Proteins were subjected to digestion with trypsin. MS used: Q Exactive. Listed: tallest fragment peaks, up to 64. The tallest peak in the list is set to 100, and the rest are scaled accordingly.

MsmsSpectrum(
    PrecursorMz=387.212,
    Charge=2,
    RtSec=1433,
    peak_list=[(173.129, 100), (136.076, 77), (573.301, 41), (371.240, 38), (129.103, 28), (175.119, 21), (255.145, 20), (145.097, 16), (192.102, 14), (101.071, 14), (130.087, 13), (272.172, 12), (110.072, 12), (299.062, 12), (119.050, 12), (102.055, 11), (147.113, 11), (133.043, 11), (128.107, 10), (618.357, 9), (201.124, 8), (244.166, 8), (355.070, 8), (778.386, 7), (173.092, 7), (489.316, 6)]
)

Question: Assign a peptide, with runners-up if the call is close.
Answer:
1) TVSDVPR, very high, 98%

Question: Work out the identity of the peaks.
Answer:
  175.119 y1
  272.172 y2
  371.240 y3
  573.301 y5
  201.124 b2
  255.145 y2-NH3
  173.129 a2

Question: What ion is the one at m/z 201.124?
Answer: That's b2 at m/z 201.124, in other words the first 2 residues (TV), charge 1+.

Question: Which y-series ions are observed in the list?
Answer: y1, y2, y3 and y5.

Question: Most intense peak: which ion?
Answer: The signal at m/z 173.129 is annotated a2: the first 2 residues (TV), charge 1+, minus CO.

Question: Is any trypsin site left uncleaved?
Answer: Zero.